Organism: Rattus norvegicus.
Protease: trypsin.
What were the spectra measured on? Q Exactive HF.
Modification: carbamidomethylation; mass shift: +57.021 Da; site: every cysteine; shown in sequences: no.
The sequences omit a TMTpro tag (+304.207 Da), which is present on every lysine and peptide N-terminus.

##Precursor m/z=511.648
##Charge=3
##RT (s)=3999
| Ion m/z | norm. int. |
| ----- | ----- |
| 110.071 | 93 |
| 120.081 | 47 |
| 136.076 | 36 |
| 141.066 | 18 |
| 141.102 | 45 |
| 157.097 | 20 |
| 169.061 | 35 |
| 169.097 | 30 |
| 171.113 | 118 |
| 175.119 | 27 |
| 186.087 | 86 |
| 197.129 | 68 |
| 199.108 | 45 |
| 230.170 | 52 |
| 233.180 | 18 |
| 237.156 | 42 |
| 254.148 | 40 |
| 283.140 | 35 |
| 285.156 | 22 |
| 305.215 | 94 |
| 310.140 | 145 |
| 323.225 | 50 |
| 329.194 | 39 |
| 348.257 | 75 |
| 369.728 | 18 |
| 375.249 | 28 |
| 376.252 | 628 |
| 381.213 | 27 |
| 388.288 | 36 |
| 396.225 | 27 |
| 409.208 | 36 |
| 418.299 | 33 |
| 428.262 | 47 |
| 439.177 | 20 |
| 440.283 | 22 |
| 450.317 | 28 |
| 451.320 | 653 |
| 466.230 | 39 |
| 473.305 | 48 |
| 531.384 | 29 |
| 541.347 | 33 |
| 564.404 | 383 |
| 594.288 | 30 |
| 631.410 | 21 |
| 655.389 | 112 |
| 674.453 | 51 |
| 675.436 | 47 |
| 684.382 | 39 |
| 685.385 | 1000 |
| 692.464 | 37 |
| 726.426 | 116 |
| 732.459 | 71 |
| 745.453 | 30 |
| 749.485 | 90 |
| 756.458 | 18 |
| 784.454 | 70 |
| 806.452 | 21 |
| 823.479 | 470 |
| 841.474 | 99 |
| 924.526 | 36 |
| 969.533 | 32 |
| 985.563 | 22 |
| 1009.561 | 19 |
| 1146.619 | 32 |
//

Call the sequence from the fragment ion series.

The precursor sits at m/z 511.648 with charge 3+, so the neutral mass is 1531.922 Da.

We read the y series from the C-terminus, starting from water plus a proton (19.018):
y1 451.320: +432.302 = K(+304.21)
y2 564.404: +113.084 = L/I
y3 692.464: +128.060 = Q
y4 749.485: +57.021 = G
From the final y ion to the full peptide (MH+): 783.44 = a stretch of undetermined residues

b fragments, read from the N-terminus, starting with one proton (1.007):
b1 376.252: +375.245 = A with the terminal +304.21
b2 473.305: +97.053 = P
b4 685.385: +212.080 = tentatively D + P, order unknown
b5 784.454: +99.069 = V
b6 841.474: +57.020 = G
b7 969.533: +128.059 = Q
The gap from the last b ion to the whole peptide (MH+, less water) is 545.39, which corresponds to tentatively K(+304.21) + L/I, order unknown

Combined: AP[gap 212.080]VGQLK. These steps give only the mass of each gap. Leu and Ile weigh the same, so both are written L.

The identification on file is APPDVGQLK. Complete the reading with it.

212.080: PD, 212.080 by calculation
The peptide's calculated mass is 1531.922 Da.

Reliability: 99%
Fragment annotation: 685.39 (b4), 451.32 (y1), 376.25 (b1), 564.40 (y2), 310.14 (int. PPD), 841.47 (b6), 305.22 (tag ion), 749.49 (y4), 186.09 (int. GQ), 348.26 (a1), 732.46 (y4-17), 784.45 (b5), 674.45 (y3-18), 473.31 (b2), 675.44 (y3-17), 466.23 (int. PPDVG), 692.46 (y3), 409.21 (int. PPDV), 969.53 (b7), 594.29 (int. PPDVGQ), 375.25 (y4^2+), 285.16 (int. VGQ), 157.10 (int. VG), 756.46 (a5)